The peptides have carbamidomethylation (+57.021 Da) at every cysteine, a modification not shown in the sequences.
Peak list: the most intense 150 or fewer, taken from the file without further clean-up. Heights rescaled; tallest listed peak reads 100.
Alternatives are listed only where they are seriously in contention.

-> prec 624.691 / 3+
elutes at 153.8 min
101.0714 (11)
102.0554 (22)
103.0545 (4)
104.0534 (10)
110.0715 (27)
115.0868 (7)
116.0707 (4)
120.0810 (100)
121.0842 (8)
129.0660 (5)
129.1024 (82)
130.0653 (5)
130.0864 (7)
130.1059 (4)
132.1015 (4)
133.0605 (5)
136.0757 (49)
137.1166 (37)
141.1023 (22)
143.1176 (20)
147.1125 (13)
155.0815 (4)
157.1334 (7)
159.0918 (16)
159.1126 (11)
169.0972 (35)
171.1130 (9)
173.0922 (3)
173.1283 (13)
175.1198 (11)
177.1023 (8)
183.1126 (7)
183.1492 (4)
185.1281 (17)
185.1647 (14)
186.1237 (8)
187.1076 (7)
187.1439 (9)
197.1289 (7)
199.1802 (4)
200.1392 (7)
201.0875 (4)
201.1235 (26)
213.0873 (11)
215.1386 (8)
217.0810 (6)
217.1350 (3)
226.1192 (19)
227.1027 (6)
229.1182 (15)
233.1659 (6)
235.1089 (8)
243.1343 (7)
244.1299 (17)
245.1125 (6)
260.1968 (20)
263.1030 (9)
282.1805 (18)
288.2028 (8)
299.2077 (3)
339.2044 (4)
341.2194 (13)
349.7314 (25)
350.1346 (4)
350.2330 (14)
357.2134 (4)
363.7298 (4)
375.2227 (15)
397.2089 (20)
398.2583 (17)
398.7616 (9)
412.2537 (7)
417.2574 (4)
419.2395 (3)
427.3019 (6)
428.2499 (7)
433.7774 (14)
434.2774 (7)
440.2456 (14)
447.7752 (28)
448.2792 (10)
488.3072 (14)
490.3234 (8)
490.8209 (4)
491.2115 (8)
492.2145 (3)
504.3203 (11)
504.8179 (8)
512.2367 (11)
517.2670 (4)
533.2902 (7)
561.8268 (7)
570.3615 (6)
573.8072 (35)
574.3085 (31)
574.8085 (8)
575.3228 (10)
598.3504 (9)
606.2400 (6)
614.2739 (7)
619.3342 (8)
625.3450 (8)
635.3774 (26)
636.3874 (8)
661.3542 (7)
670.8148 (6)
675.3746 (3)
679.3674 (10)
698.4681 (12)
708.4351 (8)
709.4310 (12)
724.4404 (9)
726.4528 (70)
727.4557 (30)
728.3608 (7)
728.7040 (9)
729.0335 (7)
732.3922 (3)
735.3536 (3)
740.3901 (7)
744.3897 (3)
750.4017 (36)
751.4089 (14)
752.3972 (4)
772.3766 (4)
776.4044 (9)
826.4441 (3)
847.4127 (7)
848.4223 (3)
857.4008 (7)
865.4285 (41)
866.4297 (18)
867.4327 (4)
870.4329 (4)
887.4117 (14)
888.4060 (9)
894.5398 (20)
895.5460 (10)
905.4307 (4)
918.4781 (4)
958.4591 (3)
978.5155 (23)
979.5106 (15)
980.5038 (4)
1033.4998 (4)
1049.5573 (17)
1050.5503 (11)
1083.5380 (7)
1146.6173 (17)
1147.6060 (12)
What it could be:
#1 KGLKEGIPALDN[Deamidated]FLDKL, near certain
Modifications: deamidation on N12 | Chemical formula: C86H142N20O26 | Monoisotopic mass: 1871.0404 Da | From protein: Elongation factor 2 (EEF2, P13639) | Protein's organism: Homo sapiens | Precursor neutral mass: 1871.051 Da
Peak identities: imm(E) = 102.06; imm(F) = 120.08; imm(F) M+1 = 121.08; y1 = 132.10; b3-H2O^2+ = 141.10; internal GL-CO = 143.12; internal AL-CO = 157.13; b2-NH3 = 169.10; internal GL = 171.11; internal AL = 185.13; b2 = 186.12; internal LD-CO = 201.12; internal LD = 229.12; internal N[Deamidated]F-CO = 235.11; internal DK = 244.13; y2 = 260.20; internal N[Deamidated]F = 263.10; b3-NH3 = 282.18; b3 = 299.21; internal GIPA = 339.20; y3-H2O = 357.21; b7^2+ = 363.73; y3 = 375.22; internal EGIP = 397.21; b8^2+ = 412.25; b4 = 427.30; internal GLKE = 428.25; b9^2+ = 447.78; b9^2+ M+1 = 448.28; y4 = 488.31; internal LDN[Deamidated]F = 491.21; internal LDN[Deamidated]F M+1 = 492.21; b10^2+ = 504.32; b10^2+ M+1 = 504.82; internal PALDN[Deamidated] = 512.24; b11^2+ = 561.83; y10^2+ = 573.81; y10^2+ M+1 = 574.31; y10^2+ M+2 = 574.81; b12^2+ = 619.33; y5 = 635.38; b7-H2O = 708.44; b7-NH3 = 709.43; b7 = 726.45; b7 M+1 = 727.46; y6-H2O = 732.39; y6 = 750.40; y6 M+1 = 751.41; y7-H2O = 847.41; y7-H2O M+1 = 848.42; y7 = 865.43; y7 M+1 = 866.43; y7 M+2 = 867.43; b9 = 894.54; b9 M+1 = 895.55; y8 = 978.52; y8 M+1 = 979.51; y9 = 1049.56; y10 = 1146.62

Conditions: The specimen is from Homo sapiens. Recorded for this sample: material: prostate tissue, FFPE radical prostatectomy; extract: whole cell protein extract, FASP digest; method: super-SILAC spike-in, SAX fractionation, Q Exactive. Fragmentation: HCD.